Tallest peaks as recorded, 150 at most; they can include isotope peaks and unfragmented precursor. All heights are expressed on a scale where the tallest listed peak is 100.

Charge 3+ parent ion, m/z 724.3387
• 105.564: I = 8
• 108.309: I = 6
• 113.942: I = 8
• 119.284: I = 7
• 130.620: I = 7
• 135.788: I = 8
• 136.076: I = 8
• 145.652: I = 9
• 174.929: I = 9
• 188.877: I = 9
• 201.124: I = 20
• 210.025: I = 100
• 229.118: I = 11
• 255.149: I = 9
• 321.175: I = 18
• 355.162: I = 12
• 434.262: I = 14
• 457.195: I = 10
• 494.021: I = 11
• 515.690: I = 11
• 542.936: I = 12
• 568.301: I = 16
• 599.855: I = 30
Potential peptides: {"EVASSSTSDDGPGDAFTILSSK": 0.60}
Observed mass: 2169.994 Da
What each peak is:
201.12: a2
321.18: y3
568.30: y11^2+
434.26: y4
229.12: b2

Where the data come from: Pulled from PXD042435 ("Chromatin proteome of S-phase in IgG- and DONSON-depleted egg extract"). The sample was sourced from Xenopus laevis. The sample: material: egg extract replicating chromatin; fraction: band 09. Digestion enzyme: trypsin. Source instrument: Orbitrap Fusion Lumos.